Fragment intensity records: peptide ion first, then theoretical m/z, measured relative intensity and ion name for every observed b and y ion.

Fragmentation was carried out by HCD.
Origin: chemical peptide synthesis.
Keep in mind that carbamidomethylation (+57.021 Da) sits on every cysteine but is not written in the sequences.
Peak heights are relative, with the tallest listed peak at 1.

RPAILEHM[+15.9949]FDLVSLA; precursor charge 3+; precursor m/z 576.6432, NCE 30
203.139	0.190 [y2]
254.161	0.022 [b2]
290.171	0.049 [y3]
409.238	0.037 [b7++]
438.282	0.025 [b4]
482.755	0.143 [b8++]
551.366	0.017 [b5]
556.289	0.091 [b9++]
613.803	1.000 [b10++]
670.345	0.847 [b11++]
680.409	0.041 [b6]
719.879	0.202 [b12++]
763.395	0.202 [b13++]
817.468	0.055 [b7]
964.503	0.013 [b8]

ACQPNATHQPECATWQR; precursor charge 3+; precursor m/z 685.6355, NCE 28
175.119	0.016 [y1]
232.075	0.232 [b2]
303.178	0.010 [y2]
360.134	0.083 [b3]
411.190	0.004 [y6++]
489.257	0.023 [y3]
504.719	0.004 [b9++]
524.237	0.034 [y8++]
588.267	0.005 [y9++]
590.305	0.028 [y4]
642.266	0.003 [b6]
656.796	0.034 [y10++]
661.342	0.026 [y5]
707.320	0.038 [y11++]
742.839	0.028 [y12++]
799.860	0.048 [y13++]
821.372	0.043 [y6]
848.386	1.000 [y14++]
880.373	0.003 [b8]
912.416	0.057 [y15++]
950.415	0.009 [y7]
1008.432	0.012 [b9]
1047.468	0.192 [y8]
1175.526	0.036 [y9]
1312.585	0.017 [y10]

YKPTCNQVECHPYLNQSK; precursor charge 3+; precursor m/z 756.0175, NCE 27
147.113	0.041 [y1]
234.145	0.027 [y2]
292.166	0.154 [b2]
425.227	0.040 [y7++]
476.246	0.024 [y4]
573.772	0.033 [y9++]
589.330	0.039 [y5]
709.303	0.043 [b11++]
808.878	0.031 [y13++]
849.446	0.115 [y7]
888.893	0.089 [y14++]
939.417	0.063 [y15++]
987.943	1.000 [y16++]
1146.536	0.025 [y9]

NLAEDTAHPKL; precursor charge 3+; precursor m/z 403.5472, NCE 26
132.102	0.126 [y1]
228.134	0.342 [b2]
247.658	0.090 [y4++]
260.197	0.123 [y2]
283.176	0.043 [y5++]
299.171	0.068 [b3]
333.700	0.175 [y6++]
357.250	1.000 [y3]
391.214	0.315 [y7++]
455.735	0.416 [y8++]
491.254	0.916 [y9++]
494.309	0.187 [y4]
547.796	0.053 [y10++]
565.346	0.147 [y5]
666.393	0.287 [y6]
781.420	0.900 [y7]
910.463	0.171 [y8]
981.500	0.043 [y9]

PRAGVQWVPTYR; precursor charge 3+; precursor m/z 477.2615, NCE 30
175.119	0.077 [y1]
254.161	0.012 [b2]
268.645	0.151 [y4++]
305.177	0.082 [b6++]
318.179	0.016 [y5++]
338.182	0.013 [y2]
382.220	0.011 [b4]
398.217	0.119 [b7++]
439.230	0.062 [y3]
481.288	0.098 [b5]
536.283	1.000 [y4]
553.293	0.018 [y9++]
609.347	0.357 [b6]
635.351	0.073 [y5]
666.862	0.112 [y11++]
795.426	0.306 [b7]
821.430	0.088 [y6]
894.494	0.053 [b8]

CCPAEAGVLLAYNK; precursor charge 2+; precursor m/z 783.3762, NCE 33
147.113	0.119 [y1]
261.156	0.345 [y2]
321.069	1.000 [b2]
418.121	0.124 [b3]
424.219	0.308 [y3]
489.158	0.082 [b4]
495.256	0.412 [y4]
608.340	0.291 [y5]
618.201	0.056 [b5]
623.346	0.199 [y12++]
689.238	0.023 [b6]
703.361	0.046 [y13++]
721.424	0.308 [y6]
820.493	0.061 [y7]
845.328	0.048 [b8]
877.514	0.300 [y8]
948.551	0.337 [y9]
958.412	0.035 [b9]
1077.594	0.221 [y10]
1148.631	0.154 [y11]
1245.684	0.986 [y12]

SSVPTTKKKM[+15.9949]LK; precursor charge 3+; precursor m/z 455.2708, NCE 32
147.113	0.238 [y1]
175.071	0.205 [b2]
260.197	0.054 [y2]
396.262	0.018 [y6++]
407.232	0.059 [y3]
446.786	0.092 [y7++]
497.310	0.184 [y8++]
535.327	0.070 [y4]
545.836	1.000 [y9++]
595.370	0.115 [y10++]
638.886	0.043 [y11++]
663.422	0.093 [y5]
701.383	0.017 [b7]
791.517	0.056 [y6]
892.565	0.100 [y7]
993.612	0.069 [y8]
1090.665	0.028 [y9]

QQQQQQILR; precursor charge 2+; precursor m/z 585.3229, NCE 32
175.119	0.718 [y1]
257.124	0.521 [b2]
288.203	0.944 [y2]
329.206	0.015 [y5++]
385.183	0.270 [b3]
401.287	0.544 [y3]
457.264	0.032 [y7++]
513.242	0.064 [b4]
521.294	0.021 [y8++]
529.346	0.675 [y4]
657.404	0.784 [y5]
785.463	0.759 [y6]
913.521	1.000 [y7]
1041.580	0.064 [y8]

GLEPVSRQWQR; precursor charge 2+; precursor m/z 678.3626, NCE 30
171.113	0.191 [b2]
175.119	0.358 [y1]
300.155	0.025 [b3]
303.178	0.021 [y2]
397.208	0.017 [b4]
489.257	0.029 [y3]
528.789	1.000 [y8++]
593.310	0.024 [y9++]
617.315	0.073 [y4]
739.410	0.027 [b7]
1053.548	0.076 [b9]
1056.570	0.036 [y8]
1181.606	0.180 [b10]

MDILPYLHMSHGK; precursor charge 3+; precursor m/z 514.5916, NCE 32
147.113	0.020 [y1]
204.134	0.066 [y2]
247.075	0.273 [b2]
341.193	0.039 [y3]
348.666	0.033 [y6++]
360.159	0.103 [b3]
405.208	0.030 [y7++]
428.225	0.062 [y4]
473.243	0.006 [b4]
486.740	0.065 [y8++]
535.266	1.000 [y9++]
559.266	0.106 [y5]
570.296	0.003 [b5]
591.808	0.235 [y10++]
648.350	0.023 [y11++]
696.325	0.163 [y6]
705.864	0.060 [y12++]
733.359	0.002 [b6]
809.409	0.122 [y7]
972.472	0.081 [y8]
983.502	0.002 [b8]
1069.525	0.300 [y9]
1182.609	0.018 [y10]

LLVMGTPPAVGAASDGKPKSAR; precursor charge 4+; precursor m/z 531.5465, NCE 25
175.119	0.009 [y1]
227.175	0.410 [b2]
326.244	0.143 [b3]
333.188	0.005 [y3]
339.521	0.007 [y10+++]
363.200	0.018 [y11+++]
372.230	0.033 [y7++]
382.207	0.049 [y12+++]
415.230	0.078 [y13+++]
429.743	0.010 [y8++]
457.284	0.020 [b4]
471.260	0.026 [y15+++]
473.259	0.070 [y9++]
503.611	1.000 [y16+++]
508.778	0.110 [y10++]
537.293	0.084 [y17+++]
544.296	0.096 [y11++]
556.301	0.049 [y18+++]
558.336	0.029 [y5]
572.807	0.522 [y12++]
599.981	0.101 [y19+++]
615.353	0.066 [b6]
622.341	0.114 [y13++]
633.004	0.077 [y20+++]
657.860	0.083 [y14++]
706.386	0.184 [y15++]
712.406	0.019 [b7]
754.913	0.424 [y16++]
805.436	0.017 [y17++]
833.947	0.190 [y18++]
880.496	0.064 [b9]
899.467	0.030 [y19++]

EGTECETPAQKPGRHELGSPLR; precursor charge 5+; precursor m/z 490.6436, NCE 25
175.119	0.010 [y1]
187.071	0.004 [b2]
193.132	0.012 [y3++]
385.256	0.020 [y3]
417.162	0.019 [b4]
492.279	0.009 [y13+++]
515.958	0.049 [y14+++]
529.309	0.022 [y5]
548.309	1.000 [y15+++]
577.192	0.020 [b5]
581.992	0.135 [y16+++]
609.839	0.112 [y11++]
625.006	0.033 [y17+++]
642.393	0.006 [y6]
673.886	0.031 [y12++]
678.350	0.007 [y18+++]
706.235	0.037 [b6]
737.916	0.031 [y13++]
773.434	0.008 [y14++]

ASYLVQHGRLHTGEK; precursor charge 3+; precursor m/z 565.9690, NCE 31
147.113	0.089 [y1]
159.076	0.144 [b2]
276.155	0.017 [y2]
322.140	0.110 [b3]
333.177	0.047 [y3]
434.225	0.099 [y4]
435.224	0.079 [b4]
449.249	0.074 [y8++]
506.770	0.015 [b9++]
517.778	0.214 [y9++]
534.292	0.029 [b5]
571.283	0.028 [y5]
581.807	0.310 [y10++]
631.342	1.000 [y11++]
631.841	0.587 [b11++]
682.365	0.009 [b12++]
684.367	0.026 [y6]
687.884	0.928 [y12++]
710.876	0.009 [b13++]
769.415	0.624 [y13++]
775.397	0.069 [b14++]
799.410	0.009 [b7]
812.931	0.348 [y14++]
856.431	0.009 [b8]
897.490	0.075 [y8]
1162.608	0.029 [y10]

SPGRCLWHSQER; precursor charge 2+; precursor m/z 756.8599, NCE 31
175.119	1.000 [y1]
185.092	0.046 [b2]
304.162	0.110 [y2]
398.215	0.238 [b4]
432.220	0.131 [y3]
519.252	0.356 [y4]
558.245	0.105 [b5]
558.256	0.105 [y8++]
605.283	0.166 [b10++]
656.311	0.505 [y5]
664.817	0.539 [y10++]
669.804	0.316 [b11++]
671.329	0.225 [b6]
713.344	0.138 [y11++]
842.390	0.231 [y6]
857.409	0.255 [b7]
955.474	0.173 [y7]
994.468	0.358 [b8]
1081.500	0.144 [b9]
1115.505	0.500 [y8]
1338.601	0.521 [b11]